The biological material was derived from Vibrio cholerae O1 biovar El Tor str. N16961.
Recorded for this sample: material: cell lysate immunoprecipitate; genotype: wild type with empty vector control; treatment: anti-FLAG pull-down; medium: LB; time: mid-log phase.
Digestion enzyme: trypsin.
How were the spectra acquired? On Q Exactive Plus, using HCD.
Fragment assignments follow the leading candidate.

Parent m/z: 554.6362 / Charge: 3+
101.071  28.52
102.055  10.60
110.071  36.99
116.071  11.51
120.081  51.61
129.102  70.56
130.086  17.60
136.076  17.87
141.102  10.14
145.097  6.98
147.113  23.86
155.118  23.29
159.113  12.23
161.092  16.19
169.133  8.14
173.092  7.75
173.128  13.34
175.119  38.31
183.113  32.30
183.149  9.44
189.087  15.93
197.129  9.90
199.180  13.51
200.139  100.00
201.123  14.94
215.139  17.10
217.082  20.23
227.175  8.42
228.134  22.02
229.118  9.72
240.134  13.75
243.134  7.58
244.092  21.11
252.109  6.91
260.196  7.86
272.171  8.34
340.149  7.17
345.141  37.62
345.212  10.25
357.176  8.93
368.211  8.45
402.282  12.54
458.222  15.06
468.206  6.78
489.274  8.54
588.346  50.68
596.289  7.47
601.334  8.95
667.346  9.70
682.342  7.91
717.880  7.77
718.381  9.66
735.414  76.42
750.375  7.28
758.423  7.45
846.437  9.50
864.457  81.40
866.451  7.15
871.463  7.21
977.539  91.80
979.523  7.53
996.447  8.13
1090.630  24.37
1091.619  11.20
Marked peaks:
* 200.139 = a2
* 977.539 = y8
* 864.457 = y7
* 735.414 = y6
* 120.081 = immonium F
* 588.346 = y5
* 175.119 = y1
* 345.141 = TDQ internal
* 101.071 = immonium Q
* 1090.630 = y9
* 228.134 = b2
* 244.092 = DQ internal
* 217.082 = TD internal
* 215.139 = LT internal
* 189.087 = TD-CO internal
* 458.222 = LTDQ internal
* 201.123 = EV-CO internal
* 199.180 = IL-CO internal
* 402.282 = y3
* 102.055 = immonium E
* 197.129 = LT-H2O internal
* 229.118 = EV internal
* 718.381 = y6-NH3
* 601.334 = y10-NH3²⁺
* 357.176 = DQI internal
* 489.274 = y8²⁺
* 368.211 = y6²⁺
* 227.175 = IL internal
* 717.880 = y12²⁺
* 243.134 = LE internal
Interpretation: NLTDQILEFGEVKR (confident, 99%)
PTMs: none
Molecular formula: C73H120N20O24
Precursor mass error: +5.0 ppm
Backbone bonds with an ion: 8 of 13
Source protein: peptidase Do (VC_0566, Q9KUF5)
Position in protein: 254-267
Protein's organism: Vibrio cholerae
Residues whose order the peaks leave open: N1-L2, T3-Q5, G10-E11, V12-K13